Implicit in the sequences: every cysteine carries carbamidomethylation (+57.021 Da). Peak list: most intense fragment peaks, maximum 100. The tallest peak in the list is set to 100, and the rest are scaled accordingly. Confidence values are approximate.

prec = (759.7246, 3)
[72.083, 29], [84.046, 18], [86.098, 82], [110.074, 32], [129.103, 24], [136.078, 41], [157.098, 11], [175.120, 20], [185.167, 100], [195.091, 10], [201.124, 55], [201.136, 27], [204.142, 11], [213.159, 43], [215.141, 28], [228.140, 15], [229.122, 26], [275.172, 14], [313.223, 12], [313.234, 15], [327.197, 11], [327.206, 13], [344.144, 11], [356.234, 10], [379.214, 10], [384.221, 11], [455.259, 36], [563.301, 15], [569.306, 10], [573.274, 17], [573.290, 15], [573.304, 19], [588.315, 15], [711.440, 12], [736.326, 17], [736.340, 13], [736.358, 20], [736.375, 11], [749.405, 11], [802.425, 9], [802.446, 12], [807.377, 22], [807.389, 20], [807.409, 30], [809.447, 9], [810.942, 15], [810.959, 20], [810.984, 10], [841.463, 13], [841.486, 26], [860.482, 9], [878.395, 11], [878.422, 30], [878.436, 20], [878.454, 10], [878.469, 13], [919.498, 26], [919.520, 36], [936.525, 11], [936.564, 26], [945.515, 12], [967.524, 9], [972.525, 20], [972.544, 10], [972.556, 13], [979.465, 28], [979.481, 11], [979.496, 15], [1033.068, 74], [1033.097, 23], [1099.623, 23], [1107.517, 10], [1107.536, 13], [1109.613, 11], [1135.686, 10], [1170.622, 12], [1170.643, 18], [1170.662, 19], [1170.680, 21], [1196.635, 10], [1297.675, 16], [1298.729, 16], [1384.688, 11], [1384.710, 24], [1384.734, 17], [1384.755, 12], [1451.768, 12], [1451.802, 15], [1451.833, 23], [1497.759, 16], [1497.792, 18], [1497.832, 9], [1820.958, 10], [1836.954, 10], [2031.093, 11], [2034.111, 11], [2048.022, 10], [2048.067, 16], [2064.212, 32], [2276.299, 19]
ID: DLDLLRPIYAQTAAYGHFGR (prob. 0.99)
Modifications: none
Chemical formula: C104H157N29O29
Calculated monoisotopic mass: 2276.1702 Da
Explained intensity: 29%
Bonds covered: 13 of 19
From protein: S-adenosylmethionine synthase (metK, A0ABN8V6U5)
Species: Streptomyces globisporus
Peaks accounted for:
175.120,y(1)
379.214,y(3)
573.290,y(5)
736.358,y(6)
807.389,y(7)
878.422,y(8)
979.481,y(9)
1107.536,y(10)
1820.958,y(16)
967.524,y(17)^2+
229.122,b(2)
344.144,b(3)
936.564,b(8)
1099.623,b(9)
1170.643,b(10)
1298.729,b(11)
2031.093,y(18)-H2O
919.520,b(8)-NH3
201.124,a(2)
573.304,internal PIYAQ
84.046,Imm-Q-NH3
86.098,Imm-L/I
110.074,Imm-H
136.078,Imm-Y
Probable second peptide in the scan: VLGGLGVAIISTSHGLLTGQQAGK (3+, m/z 759.77): b(2) 213.159, y(3) 275.172, b(4) 327.206, y(6) 588.315, y(8) 802.446, y(10) 972.556, y(11) 1109.613

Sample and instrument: The sample originates from Streptomyces globisporus. Recorded for this sample: material: mycelium; setting: rhizosphere isolate of wild medicinal plants; medium: ISP-4 broth; time: 3 days growth; extract: intracellular proteins, tryptic digest. Enzyme: trypsin. The mass spectrometer used for acquisition was TripleTOF 5600.